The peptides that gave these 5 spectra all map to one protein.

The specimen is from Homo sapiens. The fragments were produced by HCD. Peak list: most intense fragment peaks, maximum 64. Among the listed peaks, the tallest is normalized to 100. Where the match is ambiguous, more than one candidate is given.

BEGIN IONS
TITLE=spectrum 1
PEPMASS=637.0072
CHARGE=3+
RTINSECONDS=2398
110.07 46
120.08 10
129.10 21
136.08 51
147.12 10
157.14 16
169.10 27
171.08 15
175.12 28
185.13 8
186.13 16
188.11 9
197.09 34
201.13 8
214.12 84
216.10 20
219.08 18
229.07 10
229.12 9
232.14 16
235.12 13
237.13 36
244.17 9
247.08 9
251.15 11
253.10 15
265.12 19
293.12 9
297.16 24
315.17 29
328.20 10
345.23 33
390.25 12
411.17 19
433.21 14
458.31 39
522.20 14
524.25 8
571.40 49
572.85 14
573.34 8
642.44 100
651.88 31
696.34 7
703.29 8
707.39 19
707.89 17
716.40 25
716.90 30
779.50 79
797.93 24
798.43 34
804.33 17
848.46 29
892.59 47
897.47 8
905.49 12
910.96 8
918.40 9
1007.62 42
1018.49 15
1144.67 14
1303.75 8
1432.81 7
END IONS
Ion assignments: 175.12 (y1 +R), 232.14 (y2 +G), 345.23 (y3 +L), 458.31 (y4 +I), 571.40 (y5 +L), 642.44 (y6 +A), 779.50 (y7 +H), 390.25 (y7 2+), 892.59 (y8 +I), 1007.62 (y9 +D), 1144.67 (y10 +H), 572.85 (y10 2+), 651.88 (y12 2+ +GT), 716.40 (y13 2+ +E), 797.93 (y14 2+ +Y), 848.46 (y15 2+ +T), 905.49 (y16 2+ +N), 214.12 (b2 +VN), 315.17 (b3 +T), 328.20 (y3-NH3), 707.39 (y13-H2O 2+), 707.89 (y13-NH3 2+), 197.09 (b2-NH3), 297.16 (b3-H2O), 186.13 (a2), 157.14 (int AL-CO), 185.13 (int AL), 188.11 (int NT-CO), 201.13 (int DI-CO), 216.10 (int NT), 229.12 (int DI), 237.13 (int TY-CO), 251.15 (int IH), 253.10 (int HD), 265.12 (int TY), 293.12 (int YE), 411.17 (int GTHD), 110.07 (imm H), 136.08 (imm Y), 716.90 (y13 2+ iso1), 798.43 (y14 2+ iso1)
Sequence: VNTYEGTHDIHALILGR (almost certain, 99%)

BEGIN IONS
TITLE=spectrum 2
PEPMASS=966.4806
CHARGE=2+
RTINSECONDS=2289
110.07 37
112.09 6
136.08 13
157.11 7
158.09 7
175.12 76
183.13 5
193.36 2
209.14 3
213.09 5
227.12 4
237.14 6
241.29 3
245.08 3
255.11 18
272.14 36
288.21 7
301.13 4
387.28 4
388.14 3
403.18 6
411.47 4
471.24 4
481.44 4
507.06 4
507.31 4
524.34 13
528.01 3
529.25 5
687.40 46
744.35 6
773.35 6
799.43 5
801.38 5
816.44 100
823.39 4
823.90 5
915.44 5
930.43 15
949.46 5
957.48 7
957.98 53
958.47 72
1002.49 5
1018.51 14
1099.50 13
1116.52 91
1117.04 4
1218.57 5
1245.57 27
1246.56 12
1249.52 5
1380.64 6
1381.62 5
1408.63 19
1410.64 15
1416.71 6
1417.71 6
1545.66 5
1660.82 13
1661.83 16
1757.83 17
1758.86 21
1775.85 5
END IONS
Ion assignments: 175.12 (y1 +R), 288.21 (y2 +I), 387.28 (y3 +V), 524.34 (y4 +H), 687.40 (y5 +Y), 816.44 (y6 +E), 1018.51 (y8 +SD), 1416.71 (y13), 1660.82 (y15 +ML), 1775.85 (y16 +D), 272.14 (b2 +RD), 403.18 (b3 +M), 744.35 (b7), 801.38 (b8 +G), 1116.52 (b11 +ISD), 1245.57 (b12 +E), 1408.63 (b13 +Y), 773.35 (b14 2+ +H), 1757.83 (b16 +VI), 157.11 (y1-H2O), 158.09 (y1-NH3), 507.31 (y4-NH3), 799.43 (y6-NH3), 255.11 (b2-NH3), 1099.50 (b11-NH3), 1380.64 (a13), 957.48 (precursor-H2O 2+), 957.98 (precursor-NH3 2+), 209.14 (int HV-CO), 237.14 (int HV), 245.08 (int DE), 301.13 (int YH), 529.25 (int EYHV), 110.07 (imm H), 112.09 (imm R-NH3), 136.08 (imm Y), 958.47 (precursor-NH3 2+ iso1), 1417.71 (y13 iso1), 1661.83 (y15 iso1)
Sequence: RDMLGGNGISDEYHVIR (almost certain, 99%)

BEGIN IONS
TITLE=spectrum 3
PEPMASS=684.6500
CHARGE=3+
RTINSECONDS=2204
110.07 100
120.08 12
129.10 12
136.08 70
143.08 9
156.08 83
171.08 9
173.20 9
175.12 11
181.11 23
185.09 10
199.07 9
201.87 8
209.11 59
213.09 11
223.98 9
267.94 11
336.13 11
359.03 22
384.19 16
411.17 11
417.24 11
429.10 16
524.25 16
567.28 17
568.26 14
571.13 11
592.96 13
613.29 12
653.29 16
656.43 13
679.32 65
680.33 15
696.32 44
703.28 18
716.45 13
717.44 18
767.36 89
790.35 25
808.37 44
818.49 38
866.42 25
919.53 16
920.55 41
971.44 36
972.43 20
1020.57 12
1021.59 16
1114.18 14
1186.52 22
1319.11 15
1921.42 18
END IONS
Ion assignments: 156.08 (y1 +H), 384.19 (y3 +DI), 679.32 (y6 +GTH), 808.37 (y7 +E), 971.44 (y8 +Y), 1186.52 (y10 +NT), 209.11 (b2 +HA), 567.28 (b5 +MNL), 696.32 (b6 +E), 767.36 (b7 +A), 866.42 (b8 +V), 790.35 (y7-H2O), 181.11 (a2), 411.17 (int GTHD), 110.07 (imm H), 136.08 (imm Y)
Sequence: HAMNLEAVNTYEGTHDIH (almost certain, 99%)

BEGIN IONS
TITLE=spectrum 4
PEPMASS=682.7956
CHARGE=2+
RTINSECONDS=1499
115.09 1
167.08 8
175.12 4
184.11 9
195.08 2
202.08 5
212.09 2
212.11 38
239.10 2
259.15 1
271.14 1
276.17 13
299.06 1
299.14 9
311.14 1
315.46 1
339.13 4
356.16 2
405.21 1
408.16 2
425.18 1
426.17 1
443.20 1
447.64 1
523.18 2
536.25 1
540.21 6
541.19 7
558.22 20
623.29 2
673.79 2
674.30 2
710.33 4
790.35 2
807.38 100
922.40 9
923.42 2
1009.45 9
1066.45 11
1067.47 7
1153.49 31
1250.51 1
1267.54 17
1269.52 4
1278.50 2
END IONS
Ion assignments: 175.12 (y1 +R), 276.17 (y2 +T), 405.21 (y3 +E), 536.25 (y4 +M), 623.29 (y5 +S), 710.33 (y6 +S), 807.38 (y7 +P), 922.40 (y8 +D), 1009.45 (y9 +S), 1066.45 (y10 +G), 1153.49 (y11 +S), 1267.54 (y12 +N), 212.11 (b2 +PN), 299.14 (b3 +S), 356.16 (b4 +G), 443.20 (b5 +S), 558.22 (b6 +D), 259.15 (y2-NH3), 790.35 (y7-NH3), 1250.51 (y12-NH3), 195.08 (b2-NH3), 339.13 (b4-NH3), 425.18 (b5-H2O), 426.17 (b5-NH3), 540.21 (b6-H2O), 541.19 (b6-NH3), 184.11 (a2), 271.14 (a3), 673.79 (precursor-H2O 2+), 202.08 (int NS)
Sequence: PNSGSDPSSMETR (almost certain, 99%)

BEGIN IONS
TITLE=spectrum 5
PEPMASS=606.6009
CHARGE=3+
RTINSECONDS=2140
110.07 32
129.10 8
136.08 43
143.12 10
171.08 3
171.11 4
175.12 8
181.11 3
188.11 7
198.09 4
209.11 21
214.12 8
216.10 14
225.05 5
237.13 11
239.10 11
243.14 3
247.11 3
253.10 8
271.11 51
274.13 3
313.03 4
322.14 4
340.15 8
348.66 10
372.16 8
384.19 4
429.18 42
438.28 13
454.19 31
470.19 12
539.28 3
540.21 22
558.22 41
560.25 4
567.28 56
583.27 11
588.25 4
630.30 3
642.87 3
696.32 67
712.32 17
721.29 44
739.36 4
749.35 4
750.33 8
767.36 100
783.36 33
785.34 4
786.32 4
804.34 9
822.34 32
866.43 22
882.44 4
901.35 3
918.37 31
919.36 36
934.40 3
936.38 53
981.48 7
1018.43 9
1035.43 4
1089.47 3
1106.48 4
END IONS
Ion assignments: 271.11 (y2 +HD), 372.16 (y3 +T), 429.18 (y4 +G), 558.22 (y5 +E), 721.29 (y6 +Y), 822.34 (y7 +T), 936.38 (y8 +N), 1106.48 (y10 +AV), 209.11 (b2 +HA), 470.19 (b4 +M(ox)N), 583.27 (b5 +L), 712.32 (b6 +E), 783.36 (b7 +A), 253.10 (y2-H2O), 540.21 (y5-H2O), 918.37 (y8-H2O), 919.36 (y8-NH3), 1018.43 (y9-NH3), 1089.47 (y10-NH3), 181.11 (a2), 143.12 (int AV-CO), 171.11 (int AV), 188.11 (int NT-CO), 198.09 (int NT-H2O), 214.12 (int VN), 216.10 (int NT), 243.14 (int LE), 110.07 (imm H), 136.08 (imm Y)
Sequence: HAM(ox)NLEAVNTYEGTHD (almost certain, 99%)

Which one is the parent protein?
Glutaryl-CoA dehydrogenase, mitochondrial (GCDH, Q92947).

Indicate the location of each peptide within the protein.
PNSGSDPSSMETR (182-194), RDMLGGNGISDEYHVIR (386-402), HAMNLEAVNTYEGTHD (403-418), HAMNLEAVNTYEGTHDIH (403-420), VNTYEGTHDIHALILGR (410-426).

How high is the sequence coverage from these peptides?
A total of 54 of 438 residues (12%).